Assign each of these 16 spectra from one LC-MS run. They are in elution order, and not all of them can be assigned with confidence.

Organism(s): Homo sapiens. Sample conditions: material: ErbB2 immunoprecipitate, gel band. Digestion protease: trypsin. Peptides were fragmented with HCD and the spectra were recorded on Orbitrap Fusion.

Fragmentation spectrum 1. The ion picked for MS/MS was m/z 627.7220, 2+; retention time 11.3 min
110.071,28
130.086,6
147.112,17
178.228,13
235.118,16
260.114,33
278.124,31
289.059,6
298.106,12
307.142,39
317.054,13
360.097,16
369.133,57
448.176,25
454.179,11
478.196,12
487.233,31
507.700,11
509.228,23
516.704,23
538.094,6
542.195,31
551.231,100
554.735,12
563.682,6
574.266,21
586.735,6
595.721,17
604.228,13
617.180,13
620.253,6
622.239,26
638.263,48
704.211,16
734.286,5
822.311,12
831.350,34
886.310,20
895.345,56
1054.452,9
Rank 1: AC(+57.02)HPC(+47.98)SPM(+15.99)C(+57.02)K
P(correct): 0.85
Competing matches: something unlisted, 0.15
Formula: C46H75N15O18S4 | Calculated mass: 1253.4297 Da | Bonds covered: 6 of 9 | Measured neutral mass: 1253.429 Da | Order not shown by the fragments: A1-H3, P4-C5
Peak annotations: y1 at 147.112; y2 at 307.142; y3 at 454.179; y4 at 551.231; y5 at 638.263; y7 at 886.310; b3 at 369.133; b5 at 617.180; b6 at 704.211; y1-NH3 at 130.086; y4-CH4SO at 487.233; y5-CH4SO at 574.266; y5-H2O at 620.253; y7-CH4SO at 822.311; b4-H2O at 448.176; parent-CH4SO^2 at 595.721; int(HP) at 235.118; H immonium at 110.071

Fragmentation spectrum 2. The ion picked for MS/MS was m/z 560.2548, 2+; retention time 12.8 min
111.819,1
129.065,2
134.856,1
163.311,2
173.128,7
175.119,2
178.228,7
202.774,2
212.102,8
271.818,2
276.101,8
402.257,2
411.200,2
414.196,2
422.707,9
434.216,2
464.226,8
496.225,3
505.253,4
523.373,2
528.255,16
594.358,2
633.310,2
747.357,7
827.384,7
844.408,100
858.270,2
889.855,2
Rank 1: GAM(+15.99)PNQAQMR
P(correct): 0.99
Formula: C43H74N16O15S2 | Calculated mass: 1118.4961 Da | Bonds covered: 7 of 9 | Measured neutral mass: 1118.495 Da | Order not shown by the fragments: G1-A2, Q8-M9
Peak annotations: y1 at 175.119; y3 at 434.216; y4 at 505.253; y5 at 633.310; y6 at 747.357; y7 at 844.408; y7^2 at 422.707; y8^2 at 496.225; b2 at 129.065; b3 at 276.101; y7-NH3 at 827.384; y7-NH3^2 at 414.196; y8-CH4SO^2 at 464.226; b3-CH4SO at 212.102; parent-CH4SO^2 at 528.255; int(PNQA) at 411.200

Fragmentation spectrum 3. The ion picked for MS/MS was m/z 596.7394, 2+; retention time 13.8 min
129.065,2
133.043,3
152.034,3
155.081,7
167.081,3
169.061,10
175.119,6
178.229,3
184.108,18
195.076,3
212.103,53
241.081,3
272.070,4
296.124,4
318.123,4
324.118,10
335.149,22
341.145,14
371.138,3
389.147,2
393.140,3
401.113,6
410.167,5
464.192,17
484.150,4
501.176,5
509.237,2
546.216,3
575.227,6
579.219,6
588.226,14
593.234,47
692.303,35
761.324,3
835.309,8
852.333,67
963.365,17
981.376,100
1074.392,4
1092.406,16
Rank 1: (+26.02)-GQEC(+57.02)VEEC(+57.02)R
P(correct): 0.85
Competing matches: something unlisted, 0.15
Calculated mass: 1191.4649 Da | Bonds covered: 7 of 8 | Measured neutral mass: 1191.464 Da | Order not shown by the fragments: G1-Q2
Peak annotations: y1 at 175.119; y2 at 335.149; y3 at 464.192; y4 at 593.234; y5 at 692.303; y6 at 852.333; y7 at 981.376; b2 at 212.103; b3 at 341.145; b4 at 501.176; y2-NH3 at 318.123; y4-H2O at 575.227; y6-NH3 at 835.309; y7-H2O at 963.365; y8-NH3 at 1092.406; y8-H2O^2 at 546.216; b2-NH3 at 195.076; b3-NH3 at 324.118; b4-NH3 at 484.150; a2 at 184.108; parent-NH3^2 at 588.226; int(EC(+57.02)V-H2O) at 371.138; int(EC(+57.02)V) at 389.147; C(cam) immonium at 133.043

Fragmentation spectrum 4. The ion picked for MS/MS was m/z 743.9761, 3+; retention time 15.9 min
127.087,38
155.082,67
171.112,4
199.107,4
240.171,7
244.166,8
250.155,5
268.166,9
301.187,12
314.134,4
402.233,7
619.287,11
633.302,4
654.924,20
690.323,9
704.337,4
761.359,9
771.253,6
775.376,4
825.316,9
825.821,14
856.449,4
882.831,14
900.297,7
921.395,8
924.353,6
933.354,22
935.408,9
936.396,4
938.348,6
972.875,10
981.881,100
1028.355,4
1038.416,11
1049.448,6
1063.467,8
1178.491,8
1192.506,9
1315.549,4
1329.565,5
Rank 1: GPLPTDC(+57.02)C(+57.02)HEQC(+71.04)AAGC(+57.02)TGPK
P(correct): 0.90
Formula: C88H140N28O32S4 | Calculated mass: 2228.9071 Da | Bonds covered: 15 of 19 | Measured neutral mass: 2228.906 Da | Order not shown by the fragments: G1-P2, G15-C16, P19-K20
Peak annotations: y2 at 244.166; y3 at 301.187; y4 at 402.233; y6 at 619.287; y7 at 690.323; y8 at 761.359; y9 at 935.408; y10 at 1063.467; y11 at 1192.506; y12 at 1329.565; y14^2 at 825.316; y15^2 at 882.831; y16^2 at 933.354; y17^2 at 981.881; y17^3 at 654.924; b2 at 155.082; b3 at 268.166; b9 at 1038.416; y16-H2O^2 at 924.353; y17-H2O^2 at 972.875; b3-H2O at 250.155; b15-H2O^2 at 825.821; a2 at 127.087; a3 at 240.171; int(PT-CO) at 171.112; int(PT) at 199.107; int(PTD) at 314.134; int(PTDC(+57.02)C(+57.02)H) at 771.253

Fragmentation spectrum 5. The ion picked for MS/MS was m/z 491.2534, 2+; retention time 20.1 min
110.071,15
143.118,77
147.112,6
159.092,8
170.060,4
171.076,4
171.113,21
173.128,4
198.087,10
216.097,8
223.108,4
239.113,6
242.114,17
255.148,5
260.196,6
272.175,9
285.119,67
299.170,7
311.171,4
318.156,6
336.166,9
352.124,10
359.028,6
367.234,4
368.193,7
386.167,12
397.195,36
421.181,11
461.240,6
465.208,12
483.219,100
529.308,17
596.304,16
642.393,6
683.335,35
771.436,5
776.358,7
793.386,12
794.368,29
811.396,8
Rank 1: (+42.01)-KGASQSFSK
P(correct): 0.90
Formula: C42H68N12O15 | Calculated mass: 980.4927 Da | Bonds covered: 4 of 8 | Measured neutral mass: 980.492 Da | Order not shown by the fragments: G2-A3, Q5-S8
Peak annotations: y1 at 147.112; y5 at 596.304; y6 at 683.335; y8 at 811.396; b1 at 171.113; b3 at 299.170; y8-H2O at 793.386; y8-NH3 at 794.368; y8-H2O^2 at 397.195; b4-H2O at 368.193; a1 at 143.118; int(GAS-H2O) at 198.087; int(GAS) at 216.097

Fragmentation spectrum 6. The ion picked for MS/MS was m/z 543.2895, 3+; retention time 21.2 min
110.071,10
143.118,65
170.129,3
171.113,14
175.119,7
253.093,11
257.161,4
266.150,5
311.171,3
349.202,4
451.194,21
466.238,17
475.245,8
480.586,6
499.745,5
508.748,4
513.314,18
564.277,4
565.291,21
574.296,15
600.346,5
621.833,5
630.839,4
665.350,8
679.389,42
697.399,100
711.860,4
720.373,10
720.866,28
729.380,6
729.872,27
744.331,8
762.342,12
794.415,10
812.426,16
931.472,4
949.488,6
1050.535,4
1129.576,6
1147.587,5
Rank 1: GLQS(-18.01)LPTHDPSPLQR
P(correct): 0.85
Competing matches: something unlisted, 0.15
Formula: C71H114N22O22 | Calculated mass: 1626.8478 Da | Bonds covered: 11 of 14 | Measured neutral mass: 1626.847 Da | Order not shown by the fragments: G1-L2, P12-Q14
Peak annotations: y1 at 175.119; y4 at 513.314; y4^2 at 257.161; y5 at 600.346; y6 at 697.399; y6^2 at 349.202; y7 at 812.426; y8 at 949.488; y8^2 at 475.245; y9 at 1050.535; y10 at 1147.587; y10^2 at 574.296; y11^2 at 630.839; y12^2 at 665.350; y13^2 at 729.380; b2 at 171.113; b9 at 931.472; b9^2 at 466.238; y7-H2O at 794.415; y10-H2O at 1129.576; y10-H2O^2 at 565.291; y11-H2O^2 at 621.833; y13-H2O^2 at 720.373; y13-NH3^2 at 720.866; a2 at 143.118; int(HD) at 253.093; int(LQS(-18.01)) at 311.171; int(PTHD) at 451.194; H immonium at 110.071

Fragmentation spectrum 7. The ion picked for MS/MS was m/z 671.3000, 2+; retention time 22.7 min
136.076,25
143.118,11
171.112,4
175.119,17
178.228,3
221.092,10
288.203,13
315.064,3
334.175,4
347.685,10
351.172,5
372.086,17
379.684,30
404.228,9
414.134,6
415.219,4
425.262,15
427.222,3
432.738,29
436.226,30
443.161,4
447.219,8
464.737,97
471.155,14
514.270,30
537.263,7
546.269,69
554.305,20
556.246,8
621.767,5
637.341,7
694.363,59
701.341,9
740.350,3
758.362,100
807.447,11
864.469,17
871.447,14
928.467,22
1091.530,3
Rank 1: VC(+47.98)YGLGM(+15.99)EHLR
P(correct): 0.90
Formula: C55H88N16O19S2 | Calculated mass: 1340.5853 Da | Bonds covered: 10 of 10 | Measured neutral mass: 1340.585 Da | Order not shown by the fragments: none
Peak annotations: y1 at 175.119; y2 at 288.203; y3 at 425.262; y4 at 554.305; y5 at 701.341; y5^2 at 351.172; y6 at 758.362; y6^2 at 379.684; y7 at 871.447; y7^2 at 436.226; y8 at 928.467; y8^2 at 464.737; y9 at 1091.530; y9^2 at 546.269; y10^2 at 621.767; b3 at 414.134; b4 at 471.155; y5-CH4SO at 637.341; y6-CH4SO at 694.363; y6-H2O at 740.350; y6-CH4SO^2 at 347.685; y7-CH4SO at 807.447; y7-CH4SO^2 at 404.228; y7-H2O^2 at 427.222; y8-CH4SO at 864.469; y8-CH4SO^2 at 432.738; y9-CH4SO^2 at 514.270; y9-H2O^2 at 537.263; a4 at 443.161; int(GL-CO) at 143.118; int(GL) at 171.112; int(YG) at 221.092; int(C(+47.98)Y) at 315.064; int(YGL) at 334.175; int(C(+47.98)YG) at 372.086; Y immonium at 136.076

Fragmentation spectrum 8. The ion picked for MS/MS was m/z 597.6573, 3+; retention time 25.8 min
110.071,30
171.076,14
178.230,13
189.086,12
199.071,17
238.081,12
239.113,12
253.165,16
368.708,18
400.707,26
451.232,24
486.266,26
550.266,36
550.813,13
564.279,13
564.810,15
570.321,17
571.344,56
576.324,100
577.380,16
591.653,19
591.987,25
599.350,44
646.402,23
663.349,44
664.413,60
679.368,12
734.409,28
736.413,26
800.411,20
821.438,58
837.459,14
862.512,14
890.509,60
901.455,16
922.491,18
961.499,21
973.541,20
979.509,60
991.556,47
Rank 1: unknown
Measured neutral mass: 1789.950 Da

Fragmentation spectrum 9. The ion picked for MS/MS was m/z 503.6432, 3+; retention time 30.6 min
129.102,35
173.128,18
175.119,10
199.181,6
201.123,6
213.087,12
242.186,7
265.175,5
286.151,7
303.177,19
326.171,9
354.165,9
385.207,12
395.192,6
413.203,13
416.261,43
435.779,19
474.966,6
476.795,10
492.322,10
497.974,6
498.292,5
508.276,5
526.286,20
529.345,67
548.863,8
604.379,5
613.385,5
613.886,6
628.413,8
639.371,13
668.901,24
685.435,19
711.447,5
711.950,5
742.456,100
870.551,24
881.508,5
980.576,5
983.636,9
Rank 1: SLT(-18.01)EILKGGVLIQR
P(correct): 0.60
Competing matches: SLTE(-18.01)ILKGGVLIQR, 0.30
Localization is not certain.
Measured neutral mass: 1507.908 Da
Peak annotations (top candidate): y1 at 175.119; y2 at 303.177; y3 at 416.261; y4 at 529.345; y4^2 at 265.175; y5 at 628.413; y6 at 685.435; y7 at 742.456; y8 at 870.551; y8^2 at 435.779; y9 at 983.636; y9^2 at 492.322; y10^2 at 548.863; y11^2 at 613.385; y13^2 at 711.447; b2 at 201.123; b4 at 413.203; b5 at 526.286; b6 at 639.371; b9 at 881.508; b10 at 980.576; y2-NH3 at 286.151; y11-H2O^2 at 604.379; b4-H2O at 395.192; b5-H2O at 508.276; a2 at 173.128; a4 at 385.207; a5 at 498.292; int(T(-18.01)E) at 213.087; int(LK) at 242.186; int(LT(-18.01)E) at 326.171; y11^2+i at 613.886; y13^2+i at 711.950

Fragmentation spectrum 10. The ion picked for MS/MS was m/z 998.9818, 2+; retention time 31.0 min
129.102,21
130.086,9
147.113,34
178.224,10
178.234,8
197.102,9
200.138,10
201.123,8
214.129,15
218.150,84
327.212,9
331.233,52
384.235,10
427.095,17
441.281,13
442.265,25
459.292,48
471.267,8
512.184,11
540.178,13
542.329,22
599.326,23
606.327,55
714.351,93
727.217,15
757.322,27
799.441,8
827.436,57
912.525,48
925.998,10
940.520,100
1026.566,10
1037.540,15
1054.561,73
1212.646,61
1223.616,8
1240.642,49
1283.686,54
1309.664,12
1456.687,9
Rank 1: GRLGSQDLLNWC(+47.98)M(+15.99)QIAK
P(correct): 0.90
Formula: C83H137N25O28S2 | Calculated mass: 1995.9506 Da | Bonds covered: 15 of 16 | Measured neutral mass: 1995.949 Da | Order not shown by the fragments: G1-R2
Peak annotations: y1 at 147.113; y2 at 218.150; y3 at 331.233; y4 at 459.292; y5 at 606.327; y6 at 757.322; b2 at 214.129; b3 at 327.212; b4 at 384.235; b5 at 471.267; b6 at 599.326; b7 at 714.351; b8 at 827.436; b9 at 940.520; b10 at 1054.561; b11 at 1240.642; y1-H2O at 129.102; y1-NH3 at 130.086; y2-H2O at 200.138; y2-NH3 at 201.123; y4-H2O at 441.281; y4-NH3 at 442.265; y5-CH4SO at 542.329; b2-NH3 at 197.102; b10-NH3 at 1037.540; b11-NH3 at 1223.616; a8 at 799.441; a9 at 912.525; a10 at 1026.566; a11 at 1212.646; int(C(+47.98)M(+15.99)Q) at 427.095; int(C(+47.98)M(+15.99)QI) at 540.178

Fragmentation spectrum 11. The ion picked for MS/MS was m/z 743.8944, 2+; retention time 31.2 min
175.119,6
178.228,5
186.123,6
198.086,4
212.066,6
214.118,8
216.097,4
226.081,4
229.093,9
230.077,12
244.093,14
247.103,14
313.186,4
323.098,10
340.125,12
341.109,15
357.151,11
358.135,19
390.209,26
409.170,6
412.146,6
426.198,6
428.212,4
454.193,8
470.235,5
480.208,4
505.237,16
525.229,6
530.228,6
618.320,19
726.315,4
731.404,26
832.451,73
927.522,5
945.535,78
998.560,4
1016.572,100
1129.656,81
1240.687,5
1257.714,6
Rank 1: NN(+0.98)QLALTLIDTNR
P(correct): 0.85
Competing matches: N(+0.98)NQLALTLIDTNR, 0.10
Localization is not certain.
Formula: C62H107N19O23 | Calculated mass: 1485.7787 Da | Bonds covered: 10 of 12 | Measured neutral mass: 1485.774 Da | Order not shown by the fragments: N1-N2, T11-N12
Peak annotations (top candidate): y1 at 175.119; y3 at 390.209; y4 at 505.237; y5 at 618.320; y6 at 731.404; y7 at 832.451; y8 at 945.535; y9 at 1016.572; y10 at 1129.656; y11 at 1257.714; b2 at 230.077; b3 at 358.135; y8-H2O at 927.522; y9-H2O at 998.560; y11-NH3 at 1240.687; b2-H2O at 212.066; b3-H2O at 340.125; b3-NH3 at 341.109; b4-NH3 at 454.193; b5-NH3 at 525.229; int(TN-H2O) at 198.086; int(TN) at 216.097; int(N(+0.98)Q) at 244.093; int(QLA) at 313.186; int(N(+0.98)QLA) at 428.212

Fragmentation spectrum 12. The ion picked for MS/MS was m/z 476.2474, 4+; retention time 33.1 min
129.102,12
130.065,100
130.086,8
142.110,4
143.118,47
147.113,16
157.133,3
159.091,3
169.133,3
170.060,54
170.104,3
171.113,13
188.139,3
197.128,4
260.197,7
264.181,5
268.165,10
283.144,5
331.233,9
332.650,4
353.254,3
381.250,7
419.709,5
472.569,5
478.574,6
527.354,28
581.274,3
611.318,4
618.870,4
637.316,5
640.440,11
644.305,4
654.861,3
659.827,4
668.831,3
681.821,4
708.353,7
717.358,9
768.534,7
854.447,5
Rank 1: GIWIPDGENVKIPVAIK + an iron(III) ion in place of three protons (+52.911 Da) (site open)
P(correct): 0.40
Competing matches: something unlisted, 0.60
Measured neutral mass: 1900.960 Da
Peak annotations: y1 at 147.113; y2 at 260.197; y3 at 331.233; y5 at 527.354; y5^2 at 264.181; y6 at 640.440; y7 at 768.534; b2 at 171.113; y1-H2O at 129.102; y1-NH3 at 130.086; a2 at 143.118; int(PVA) at 268.165; int(IPVA) at 381.250; W immonium at 159.091

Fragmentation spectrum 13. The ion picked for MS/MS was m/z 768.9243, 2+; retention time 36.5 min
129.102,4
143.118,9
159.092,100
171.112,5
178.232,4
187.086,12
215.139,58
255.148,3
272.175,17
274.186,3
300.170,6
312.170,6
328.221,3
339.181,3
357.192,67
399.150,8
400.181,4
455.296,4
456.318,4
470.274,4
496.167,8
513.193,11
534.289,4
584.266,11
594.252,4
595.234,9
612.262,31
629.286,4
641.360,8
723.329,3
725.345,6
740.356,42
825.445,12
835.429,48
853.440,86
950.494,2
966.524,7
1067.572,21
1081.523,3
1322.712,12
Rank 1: GIWIPDGENVKIPV
P(correct): 0.90
Formula: C72H113N17O20 | Calculated mass: 1535.8348 Da | Bonds covered: 6 of 13 | Measured neutral mass: 1535.834 Da | Order not shown by the fragments: G1-I2, P5-V10, P13-V14
Peak annotations: y2 at 215.139; y3 at 328.221; y4 at 456.318; y10 at 1067.572; y10^2 at 534.289; b2 at 171.112; b3 at 357.192; b4 at 470.274; b10 at 1081.523; b12 at 1322.712; b3-H2O at 339.181; a2 at 143.118; int(IW-CO) at 272.175; int(IW) at 300.170; int(PDGE) at 399.150; int(GENV) at 400.181; int(NVKI) at 455.296; int(PDGEN) at 513.193; int(PDGENV) at 612.262; W immonium at 159.092

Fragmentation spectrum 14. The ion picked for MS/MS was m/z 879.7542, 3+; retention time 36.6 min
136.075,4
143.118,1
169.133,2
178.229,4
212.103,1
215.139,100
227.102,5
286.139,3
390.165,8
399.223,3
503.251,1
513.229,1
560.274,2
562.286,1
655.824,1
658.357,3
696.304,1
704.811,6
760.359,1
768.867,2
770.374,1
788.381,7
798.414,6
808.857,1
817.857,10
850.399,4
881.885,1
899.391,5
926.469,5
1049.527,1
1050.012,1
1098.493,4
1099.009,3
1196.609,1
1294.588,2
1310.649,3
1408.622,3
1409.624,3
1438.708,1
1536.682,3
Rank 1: GAPPSTFKGT(+79.97)PTAENPEYLGLDVPV
P(correct): 0.35
Competing matches: GAPPS(+79.97)TFKGTPTAENPEYLGLDVPV, 0.15; GAPPST(+79.97)FKGTPTAENPEYLGLDVPV, 0.05; something unlisted, 0.45
Localization is not certain.
Measured neutral mass: 2636.241 Da
Peak annotations (top candidate): y2 at 215.139; b15 at 1536.682; b17^2 at 881.885; b10-H3PO4 at 926.469; b15-H3PO4 at 1438.708; b16-NH3^2 at 808.857; int(NP) at 212.103; int(PE) at 227.102; int(PST) at 286.139; int(PEY) at 390.165; int(LGLD) at 399.223; int(PEYL) at 503.251; int(PTAEN) at 513.229; int(PEYLG) at 560.274; int(PPSTFK) at 658.357; Y immonium at 136.075

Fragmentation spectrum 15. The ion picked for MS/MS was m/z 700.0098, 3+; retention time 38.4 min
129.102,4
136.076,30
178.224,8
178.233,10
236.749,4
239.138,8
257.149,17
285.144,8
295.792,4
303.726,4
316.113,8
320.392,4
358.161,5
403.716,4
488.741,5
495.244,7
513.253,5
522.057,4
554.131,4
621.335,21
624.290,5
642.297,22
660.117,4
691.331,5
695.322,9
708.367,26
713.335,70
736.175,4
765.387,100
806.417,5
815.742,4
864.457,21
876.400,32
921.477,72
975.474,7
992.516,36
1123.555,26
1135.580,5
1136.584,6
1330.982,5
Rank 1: (+42.01)-EILDEAYVMAGVGSPYVSR
P(correct): 0.85
Competing matches: something unlisted, 0.15
Formula: C93H144N22O31S | Calculated mass: 2097.0089 Da | Bonds covered: 12 of 18 | Measured neutral mass: 2097.008 Da | Order not shown by the fragments: E1-I2, L3-D4, P15-R19
Peak annotations: y5 at 621.335; y6 at 708.367; y7 at 765.387; y8 at 864.457; y9 at 921.477; y10 at 992.516; y11 at 1123.555; b2 at 285.144; b4 at 513.253; b5 at 642.297; b6 at 713.335; b7 at 876.400; b8 at 975.474; b4-H2O at 495.244; b5-H2O at 624.290; b6-H2O at 695.322; a2 at 257.149; int(DEA) at 316.113; int(LDE) at 358.161; Y immonium at 136.076

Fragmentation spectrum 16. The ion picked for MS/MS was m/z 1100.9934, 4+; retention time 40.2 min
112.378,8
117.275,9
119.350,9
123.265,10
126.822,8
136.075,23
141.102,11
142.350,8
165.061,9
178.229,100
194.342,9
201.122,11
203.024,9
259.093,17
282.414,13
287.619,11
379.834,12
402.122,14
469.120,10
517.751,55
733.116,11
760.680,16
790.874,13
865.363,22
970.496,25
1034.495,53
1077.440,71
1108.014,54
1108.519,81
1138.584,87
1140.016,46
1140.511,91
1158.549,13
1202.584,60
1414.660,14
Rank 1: SLLEDDDMGDLVDAEEYLVPQQGFFC(+57.02)PDPAPGAGGM(+15.99)VHHR
P(correct): 0.20
Competing matches: SLLEDDDMGDLVDAEEYLVPQQGFFC(+57.02)PDPAP(+15.99)GAGGMVHHR, 0.15; something unlisted, 0.65
Localization is not certain.
Measured neutral mass: 4399.944 Da
Peak annotations (top candidate): y10 at 1034.495; y10^2 at 517.751; y12 at 1202.584; y14 at 1414.660; y21^2 at 1140.016; b2 at 201.122; y10-CH4SO at 970.496; y12-CH4SO at 1138.584; y21-CH4SO^2 at 1108.014; Y immonium at 136.075; y21-CH4SO^2+i at 1108.519; y21^2+i at 1140.511